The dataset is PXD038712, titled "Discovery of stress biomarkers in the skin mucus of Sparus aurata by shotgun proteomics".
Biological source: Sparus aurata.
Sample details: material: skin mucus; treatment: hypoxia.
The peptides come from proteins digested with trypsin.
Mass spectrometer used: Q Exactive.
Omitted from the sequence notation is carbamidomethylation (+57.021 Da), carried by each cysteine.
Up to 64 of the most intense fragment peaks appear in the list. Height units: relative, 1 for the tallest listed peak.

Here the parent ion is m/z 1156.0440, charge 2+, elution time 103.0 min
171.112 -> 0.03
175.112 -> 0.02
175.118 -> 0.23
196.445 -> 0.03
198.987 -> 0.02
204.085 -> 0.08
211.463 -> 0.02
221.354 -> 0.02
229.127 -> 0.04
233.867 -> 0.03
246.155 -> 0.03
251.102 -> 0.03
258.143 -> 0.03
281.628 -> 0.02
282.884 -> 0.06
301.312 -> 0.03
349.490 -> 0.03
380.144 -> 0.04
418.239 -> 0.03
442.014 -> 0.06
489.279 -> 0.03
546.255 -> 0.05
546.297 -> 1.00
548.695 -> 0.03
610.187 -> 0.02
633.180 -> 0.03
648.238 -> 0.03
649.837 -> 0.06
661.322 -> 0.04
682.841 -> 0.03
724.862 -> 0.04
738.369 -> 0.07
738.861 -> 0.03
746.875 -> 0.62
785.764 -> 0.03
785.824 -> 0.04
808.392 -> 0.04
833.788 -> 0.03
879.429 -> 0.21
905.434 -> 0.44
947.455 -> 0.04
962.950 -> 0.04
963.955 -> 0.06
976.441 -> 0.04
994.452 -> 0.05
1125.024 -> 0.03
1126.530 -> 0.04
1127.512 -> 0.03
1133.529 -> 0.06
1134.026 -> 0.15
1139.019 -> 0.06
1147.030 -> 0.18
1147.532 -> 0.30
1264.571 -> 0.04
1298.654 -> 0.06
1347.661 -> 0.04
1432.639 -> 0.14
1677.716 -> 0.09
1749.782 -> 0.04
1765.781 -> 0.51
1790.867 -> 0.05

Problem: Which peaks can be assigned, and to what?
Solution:
ion	m/z
b2	171.112
y1	175.118
y2-NH3	229.127
y2	246.155
b3	258.143
y4	418.239
y5	489.279
y6	546.297
y7	661.322
y13++	682.841
y14++	746.875
y8	808.392
y9	879.429
y17++	905.434
y18++	962.950
y10-H2O	976.441
y10	994.452
y11-NH3	1133.529
parent-H2O++	1147.030
parent-NH3++	1147.532
y13-NH3	1347.661
b13	1432.639
b16	1765.781

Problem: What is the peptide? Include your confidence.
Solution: GLSEDTTDQTLRDAFDGATAAR
Conf.: high, 99%

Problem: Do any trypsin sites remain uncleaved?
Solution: After R12; 1 in total.

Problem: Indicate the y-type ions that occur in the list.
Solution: y1, y2, y4, y5, y6, y7, y8, y9, y10, y13, y14, y17 and y18.

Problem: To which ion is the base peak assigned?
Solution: The ion observed at m/z 546.297 is y6. It represents the last 6 residues (GATAAR), charge 1+.